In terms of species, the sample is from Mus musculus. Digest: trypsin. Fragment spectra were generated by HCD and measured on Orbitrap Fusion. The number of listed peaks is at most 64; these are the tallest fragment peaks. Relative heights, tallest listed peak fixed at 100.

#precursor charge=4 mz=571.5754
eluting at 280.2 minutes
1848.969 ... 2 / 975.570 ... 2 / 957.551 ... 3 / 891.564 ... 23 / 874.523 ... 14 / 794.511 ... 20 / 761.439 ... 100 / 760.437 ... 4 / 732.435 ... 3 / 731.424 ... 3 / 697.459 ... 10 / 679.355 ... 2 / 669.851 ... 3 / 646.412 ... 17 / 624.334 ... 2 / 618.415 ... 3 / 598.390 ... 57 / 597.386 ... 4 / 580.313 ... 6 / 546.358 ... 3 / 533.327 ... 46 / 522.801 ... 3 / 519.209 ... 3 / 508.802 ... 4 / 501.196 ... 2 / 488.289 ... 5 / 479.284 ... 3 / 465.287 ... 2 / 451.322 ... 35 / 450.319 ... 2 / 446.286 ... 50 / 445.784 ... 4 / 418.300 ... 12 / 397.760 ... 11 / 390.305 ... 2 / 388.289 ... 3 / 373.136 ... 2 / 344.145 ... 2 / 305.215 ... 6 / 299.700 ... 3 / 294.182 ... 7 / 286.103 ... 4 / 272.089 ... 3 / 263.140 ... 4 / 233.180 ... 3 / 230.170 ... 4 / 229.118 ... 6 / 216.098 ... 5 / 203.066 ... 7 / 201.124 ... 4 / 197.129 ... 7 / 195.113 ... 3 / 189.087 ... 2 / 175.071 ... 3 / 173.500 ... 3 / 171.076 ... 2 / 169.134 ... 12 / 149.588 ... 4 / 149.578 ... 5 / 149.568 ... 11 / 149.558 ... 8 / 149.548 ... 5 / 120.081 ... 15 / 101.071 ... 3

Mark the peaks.
101.071 -> immonium Q, 120.081 -> immonium F, 169.134 -> internal-PV-CO, 171.076 -> internal-TS-H2O, 175.071 -> internal-SD-CO, 189.087 -> internal-TS, 195.113 -> internal-PP, 197.129 -> internal-PV, 201.124 -> internal-DL-CO, 203.066 -> internal-SD, 216.098 -> internal-SQ, 229.118 -> internal-DL, 294.182 -> internal-PPV, 299.700 -> y2++, 305.215 -> whole tag, 344.145 -> internal-DLD, 390.305 -> a1, 397.760 -> y4++, 418.300 -> b1, 446.286 -> y5++, 451.322 -> y1, 533.327 -> b2, 598.390 -> y2, 618.415 -> a3, 646.412 -> b3, 697.459 -> y3, 761.439 -> b4, 794.511 -> y4, 874.523 -> b5, 891.564 -> y5, 975.570 -> b6, 1848.969 -> y14-NH3

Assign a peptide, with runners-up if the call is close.
[+304.2071]-LDLDLTSDSQPPVFK[+304.2071]
Match probability: 99%

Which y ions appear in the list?
y1, y2, y3, y4 and y5.

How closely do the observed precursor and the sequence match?
Error in ppm: +3.1 (calculated m/z 571.5737).